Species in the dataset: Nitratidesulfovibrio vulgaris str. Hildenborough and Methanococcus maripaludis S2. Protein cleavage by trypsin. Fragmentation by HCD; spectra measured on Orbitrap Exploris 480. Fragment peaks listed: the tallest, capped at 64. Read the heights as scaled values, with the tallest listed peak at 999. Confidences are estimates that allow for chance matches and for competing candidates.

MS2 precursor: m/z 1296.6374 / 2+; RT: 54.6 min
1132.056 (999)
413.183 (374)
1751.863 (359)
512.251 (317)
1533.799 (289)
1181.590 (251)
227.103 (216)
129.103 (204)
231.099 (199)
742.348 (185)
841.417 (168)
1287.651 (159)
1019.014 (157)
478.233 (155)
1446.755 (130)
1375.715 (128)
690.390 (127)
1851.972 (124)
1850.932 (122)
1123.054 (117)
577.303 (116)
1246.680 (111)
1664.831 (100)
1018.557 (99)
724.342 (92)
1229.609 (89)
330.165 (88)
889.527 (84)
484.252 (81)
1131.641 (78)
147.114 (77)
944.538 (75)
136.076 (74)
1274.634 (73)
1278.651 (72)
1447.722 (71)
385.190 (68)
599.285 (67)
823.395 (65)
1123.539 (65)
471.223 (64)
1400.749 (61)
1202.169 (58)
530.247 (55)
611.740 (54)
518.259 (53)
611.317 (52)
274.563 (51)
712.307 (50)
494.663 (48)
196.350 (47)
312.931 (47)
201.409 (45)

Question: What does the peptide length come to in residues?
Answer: Its length is 23 residues.

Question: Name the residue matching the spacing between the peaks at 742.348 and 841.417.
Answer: Taking the difference yields 99.069, in agreement with valine (V), residue mass 99.068.

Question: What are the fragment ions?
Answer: {"147.114": "y1 +K", "478.233": "y4 +EMA", "577.303": "y5 +V", "690.390": "y6 +I", "889.527": "y8 +AK", "1018.557": "y9 +E", "1131.641": "y10 +I", "1246.680": "y11 +D", "1375.715": "y12 +E", "1446.755": "y13 +A", "1533.799": "y14 +S", "1664.831": "y15 +M", "1751.863": "y16 +S", "1850.932": "y17 +V", "1019.014": "y18 2+ +W", "1132.056": "y20 2+ +PE", "1181.590": "y21 2+ +V", "231.099": "b2 +TE", "330.165": "b3 +V", "742.348": "b6 +PEW", "841.417": "b7 +V", "129.103": "y1-H2O", "1123.054": "y20-H2O 2+", "1123.539": "y20-NH3 2+", "724.342": "b6-H2O", "823.395": "b7-H2O", "1287.651": "parent-H2O 2+", "227.103": "int(PE)", "413.183": "int(PEW)", "512.251": "int(VPEW)", "599.285": "int(PEWVS)"}

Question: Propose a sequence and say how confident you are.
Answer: TEVPEWVSMSAEDIEAKIVEMAK
Reliability: 0.99
Next best: none

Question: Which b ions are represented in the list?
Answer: b2, b3, b6 and b7.

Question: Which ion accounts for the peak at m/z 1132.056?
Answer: That peak, m/z 1132.056, is y20 2+: the last 20 residues (PEWVSMSAEDIEAKIVEMAK), charge 2+.